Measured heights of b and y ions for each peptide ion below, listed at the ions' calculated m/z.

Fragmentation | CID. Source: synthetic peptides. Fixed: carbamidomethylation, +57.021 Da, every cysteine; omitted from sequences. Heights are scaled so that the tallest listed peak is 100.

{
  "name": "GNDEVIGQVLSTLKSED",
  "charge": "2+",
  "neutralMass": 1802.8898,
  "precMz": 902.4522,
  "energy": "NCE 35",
  "x": [287.099,350.119,416.141,478.214,515.210,591.298,628.294,645.351,685.315,692.346,694.885,727.896,759.406,771.412,779.378,813.374,816.920,835.933,873.941,892.462,912.442,991.531,1025.526,1112.558,1119.589,1176.611,1213.606,1289.695,1326.690,1388.763,1454.785,1517.806,1541.817],
  "rel_int": [1,7,4,32,11,16,14,1,6,29,2,3,6,8,100,13,4,50,5,21,9,26,55,20,11,75,8,46,24,9,17,1,7],
  "ann": ["b3","y3","b4","y4","b5","y5","b6","y12(2+)","b7","y6","y13(2+)","b14(2+)","y14(2+)","b15(2+)","y7","b8","y15(2+)","b16(2+)","y16(2+)","y8","b9","y9","b10","b11","y10","y11","b12","y12","b13","y13","b14","y14","b15"]
}

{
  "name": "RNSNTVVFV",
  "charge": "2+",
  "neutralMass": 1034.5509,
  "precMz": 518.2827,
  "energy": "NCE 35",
  "x": [265.155,336.675,364.223,386.209,459.743,463.292,472.226,573.274,672.342,771.411,918.479],
  "rel_int": [52,1,12,14,100,1,1,2,22,94,7],
  "ann": ["y2","b6(2+)","y3","b7(2+)","b8(2+)","y4","b4","b5","b6","b7","b8"]
}

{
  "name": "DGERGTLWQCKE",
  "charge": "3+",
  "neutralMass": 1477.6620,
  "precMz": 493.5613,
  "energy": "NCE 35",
  "x": [148.060,229.603,276.155,302.098,375.666,436.186,458.199,482.731,511.242,515.221,522.249,564.245,589.293,602.264,616.269,653.814,666.312,682.325,729.353,750.324,863.408,915.432,1043.490,1203.521],
  "rel_int": [4,3,6,4,100,85,96,2,2,2,48,93,6,19,19,7,35,3,90,53,3,12,2,2],
  "ann": ["y1","b4(2+)","y2","b3","y5(2+)","y3","b4","y7(2+)","y8(2+)","b5","b9(2+)","y4","y9(2+)","b10(2+)","b6","y10(2+)","b11(2+)","y11(2+)","b7","y5","y6","b8","b9","b10"]
}

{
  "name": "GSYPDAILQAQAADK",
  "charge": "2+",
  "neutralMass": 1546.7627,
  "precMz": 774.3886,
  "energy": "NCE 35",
  "x": [262.140,333.177,404.214,405.177,514.790,520.204,532.273,591.241,603.310,620.830,702.362,704.325,731.368,817.409,844.452,945.468,957.536,1016.505,1028.573,1143.600,1144.563,1215.600,1240.653,1286.638,1401.664,1403.717],
  "rel_int": [5,5,14,4,3,3,11,6,28,100,56,27,35,10,78,11,28,8,11,6,14,6,32,6,4,1],
  "ann": ["y2","y3","y4","b4","y10(2+)","b5","y5","b6","y6","y12(2+)","y13(2+)","b7","y7","b8","y8","b9","y9","b10","y10","y11","b11","b12","y12","b13","b14","y13"]
}

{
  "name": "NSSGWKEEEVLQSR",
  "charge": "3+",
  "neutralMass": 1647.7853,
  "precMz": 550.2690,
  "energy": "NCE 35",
  "x": [175.119,252.150,262.151,289.114,301.685,330.659,346.136,366.206,390.210,395.180,430.727,459.701,495.249,503.294,524.223,532.215,573.757,602.362,630.299,652.336,660.310,680.846,694.328,724.362,731.405,737.844,767.878,789.353,860.447,918.395,1047.438,1146.506],
  "rel_int": [7,7,20,2,9,1,1,4,78,4,3,7,10,100,27,26,45,31,36,3,13,4,22,6,17,79,13,11,4,5,9,5],
  "ann": ["y1","y4(2+)","y2","b3","y5(2+)","b6(2+)","b4","y6(2+)","y3","b7(2+)","y7(2+)","b8(2+)","y8(2+)","y4","b9(2+)","b5","b10(2+)","y5","b11(2+)","y10(2+)","b6","y11(2+)","b12(2+)","y12(2+)","y6","b13(2+)","y13(2+)","b7","y7","b8","b9","b10"]
}

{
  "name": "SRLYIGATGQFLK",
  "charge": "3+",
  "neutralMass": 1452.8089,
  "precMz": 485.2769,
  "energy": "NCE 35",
  "x": [147.113,244.140,260.197,317.190,345.700,347.200,357.224,381.219,382.719,407.265,411.229,431.743,460.253,467.771,520.288,524.283,535.324,592.345,597.817,605.845,633.372,654.359,690.393,693.393,761.430,764.430,821.452],
  "rel_int": [7,2,10,19,14,33,7,62,12,12,17,100,10,14,95,5,12,76,12,2,76,52,29,43,17,5,10],
  "ann": ["y1","b2","y2","b5(2+)","b6(2+)","y6(2+)","b3","b7(2+)","y7(2+)","y3","y8(2+)","b8(2+)","b9(2+)","y9(2+)","b4","b10(2+)","y4","y5","b11(2+)","y11(2+)","b5","b12(2+)","b6","y6","b7","y7","y8"]
}

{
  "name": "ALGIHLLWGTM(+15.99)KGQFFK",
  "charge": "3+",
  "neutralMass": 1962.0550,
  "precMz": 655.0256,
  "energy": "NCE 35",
  "x": [242.150,294.181,355.234,441.250,451.234,452.774,492.293,501.758,530.268,531.808,605.377,623.308,626.330,679.850,697.884,718.461,736.392,754.425,761.914,804.921,835.448,861.463,889.974,901.460,904.540,908.982,946.516,961.562,1059.529,1062.609],
  "rel_int": [6,4,6,4,4,2,8,6,10,4,14,35,24,12,4,12,24,8,10,80,10,18,100,4,8,10,6,4,4,4],
  "ann": ["b3","y2","b4","y3","y7(2+)","b8(2+)","b5","y8(2+)","y9(2+)","b10(2+)","b6","y10(2+)","y5","y11(2+)","b13(2+)","b7","y12(2+)","y6","b14(2+)","y13(2+)","b15(2+)","y14(2+)","y15(2+)","y7","b8","b16(2+)","y16(2+)","b9","y9","b10"]
}

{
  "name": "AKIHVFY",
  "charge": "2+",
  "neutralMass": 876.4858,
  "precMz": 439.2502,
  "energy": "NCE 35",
  "x": [182.081,200.139,275.179,283.142,313.223,329.150,339.684,348.713,403.732,428.218,450.282,549.351,565.277,678.361,696.419,806.456],
  "rel_int": [79,15,3,4,12,79,8,100,16,12,33,72,17,50,99,1],
  "ann": ["y1","b2","b5(2+)","y4(2+)","b3","y2","y5(2+)","b6(2+)","y6(2+)","y3","b4","b5","y4","y5","b6","y6"]
}

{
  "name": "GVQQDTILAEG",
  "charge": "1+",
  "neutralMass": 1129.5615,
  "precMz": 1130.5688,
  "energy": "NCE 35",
  "x": [528.241,629.289,742.373,846.420,855.457,926.494,974.479,1055.537],
  "rel_int": [2,2,26,2,27,50,4,100],
  "ann": ["b5","b6","b7","y8","b8","b9","y9","b10"]
}

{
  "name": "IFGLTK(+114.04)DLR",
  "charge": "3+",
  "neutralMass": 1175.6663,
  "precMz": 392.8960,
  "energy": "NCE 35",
  "x": [175.119,261.160,288.203,318.181,323.188,373.711,403.230,430.253,431.265,445.243,458.764,532.313,645.368,746.416],
  "rel_int": [3,27,31,3,9,52,12,7,3,10,100,62,3,3],
  "ann": ["y1","b2","y2","b3","y4(2+)","y5(2+)","y3","y6(2+)","b4","b7(2+)","y7(2+)","b5","y4","y5"]
}

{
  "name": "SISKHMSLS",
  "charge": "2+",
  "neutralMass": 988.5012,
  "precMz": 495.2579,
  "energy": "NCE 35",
  "x": [201.123,219.134,288.155,306.166,342.679,351.684,386.195,395.200,416.250,437.206,442.737,451.742,553.309,574.265,684.350,702.360,771.382,789.392],
  "rel_int": [39,10,10,2,7,2,24,59,15,12,100,24,5,12,85,12,32,95],
  "ann": ["b2","y2","b3","y3","b6(2+)","y6(2+)","b7(2+)","y7(2+)","b4","y4","b8(2+)","y8(2+)","b5","y5","b6","y6","b7","y7"]
}

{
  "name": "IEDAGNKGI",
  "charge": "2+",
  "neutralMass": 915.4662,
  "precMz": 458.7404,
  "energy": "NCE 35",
  "x": [189.123,216.134,243.134,317.218,337.677,358.161,364.682,393.193,402.198,429.198,431.261,486.219,488.283,559.320,600.262,674.347,728.357,785.379,803.389],
  "rel_int": [4,3,47,4,2,15,4,7,6,15,7,4,21,17,2,100,5,9,9],
  "ann": ["y2","y4(2+)","b2","y3","y7(2+)","b3","b7(2+)","b8(2+)","y8(2+)","b4","y4","b5","y5","y6","b6","y7","b7","b8","y8"]
}